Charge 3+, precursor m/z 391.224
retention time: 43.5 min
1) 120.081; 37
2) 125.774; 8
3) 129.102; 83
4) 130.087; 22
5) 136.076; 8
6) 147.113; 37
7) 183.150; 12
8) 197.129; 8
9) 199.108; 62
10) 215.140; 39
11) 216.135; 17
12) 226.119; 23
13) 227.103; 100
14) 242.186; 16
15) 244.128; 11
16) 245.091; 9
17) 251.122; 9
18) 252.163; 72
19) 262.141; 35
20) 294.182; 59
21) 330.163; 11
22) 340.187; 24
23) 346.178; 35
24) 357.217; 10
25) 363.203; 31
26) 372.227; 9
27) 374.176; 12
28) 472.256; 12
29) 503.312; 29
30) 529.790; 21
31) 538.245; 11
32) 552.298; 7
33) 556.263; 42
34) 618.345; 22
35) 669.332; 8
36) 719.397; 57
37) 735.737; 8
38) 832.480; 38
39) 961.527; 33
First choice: LPEITDLKDK
Reliability: 0.99
Mods: none | Formula: C52H90N12O18 | Intensity explained: 52% | Bond coverage: 8 of 9 | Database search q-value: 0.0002 | Protein match: Spectrin alpha chain, erythrocytic 1 (SPTA1, P02549) | Residues: 1985-1994 | Species: Homo sapiens | Observed mass: 1170.650 Da | Residues the ladder does not order: L7-K8
Fragment ions: 129.102 = y1-H2O, 252.163 = y4^2, 719.397 = y6, 556.263 = internal PEITD, 832.480 = y7, 147.113 = y1, 262.141 = y2, 961.527 = y8, 503.312 = y4, 340.187 = b3, 130.087 = y1-NH3, 618.345 = y5, 529.790 = y9^2, 183.150 = a2, 472.256 = y8-H2O^2, 244.128 = y2-H2O, 330.163 = internal ITD, 372.227 = y3-H2O

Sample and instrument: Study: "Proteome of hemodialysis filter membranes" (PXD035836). Sample species: Homo sapiens. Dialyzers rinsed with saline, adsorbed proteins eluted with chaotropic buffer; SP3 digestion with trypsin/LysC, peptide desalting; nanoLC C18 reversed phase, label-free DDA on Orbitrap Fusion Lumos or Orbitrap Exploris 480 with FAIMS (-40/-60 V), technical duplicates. Recorded for this sample: material: hemodialysis membrane eluate; clinical group: end stage renal disease; treatment: hemodialysis; extract: chaotropic buffer elution; time: day 9; method: Orbitrap Exploris 480 with FAIMS. The enzyme used for digestion was trypsin. Fragmentation was done with HCD.